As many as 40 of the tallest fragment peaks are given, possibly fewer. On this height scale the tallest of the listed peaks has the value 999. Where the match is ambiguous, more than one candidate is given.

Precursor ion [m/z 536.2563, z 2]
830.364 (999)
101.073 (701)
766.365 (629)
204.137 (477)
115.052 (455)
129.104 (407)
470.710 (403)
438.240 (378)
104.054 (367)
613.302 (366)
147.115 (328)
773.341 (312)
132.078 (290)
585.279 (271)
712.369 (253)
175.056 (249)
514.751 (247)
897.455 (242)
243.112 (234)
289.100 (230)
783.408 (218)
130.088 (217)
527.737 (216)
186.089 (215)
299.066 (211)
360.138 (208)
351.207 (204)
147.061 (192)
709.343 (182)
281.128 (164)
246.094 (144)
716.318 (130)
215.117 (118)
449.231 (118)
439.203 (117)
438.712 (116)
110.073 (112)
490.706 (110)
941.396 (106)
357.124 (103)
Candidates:
- (+43.01)-MNAVHEAEK, 0.90
Modifications: carbamylation on the N-terminus | Chemical formula: C43H70N14O16S | Calculated monoisotopic mass: 1070.4815 Da | Share of listed intensity explained: 34% | Cleavages seen: 5 of 8 | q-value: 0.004 | Source protein: Pyruvate kinase (pyk, A0AB35G0F5) | Taxon: Leuconostoc gelidum | Residues whose order the peaks leave open: H5-E8
Interpreted peaks: 147.12 = y1, 613.30 = y5, 712.37 = y6, 783.41 = y7, 897.46 = y8, 449.23 = y8^2, 175.06 = b1, 289.10 = b2, 360.14 = b3, 129.10 = y1-H2O, 130.09 = y1-NH3, 147.06 = a1, 527.74 = precursor-NH3^2, 104.05 = immonium M, 110.07 = immonium H

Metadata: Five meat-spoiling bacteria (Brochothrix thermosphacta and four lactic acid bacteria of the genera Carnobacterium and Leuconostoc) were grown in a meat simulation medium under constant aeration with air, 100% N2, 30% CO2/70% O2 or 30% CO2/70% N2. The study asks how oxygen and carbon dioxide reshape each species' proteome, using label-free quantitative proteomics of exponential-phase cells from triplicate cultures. Recorded for this sample: material: bacterial cells; medium: meat simulation medium; time: exponential growth phase. Peptides were generated by digestion with trypsin. Setup: Q Exactive HF-X, HCD.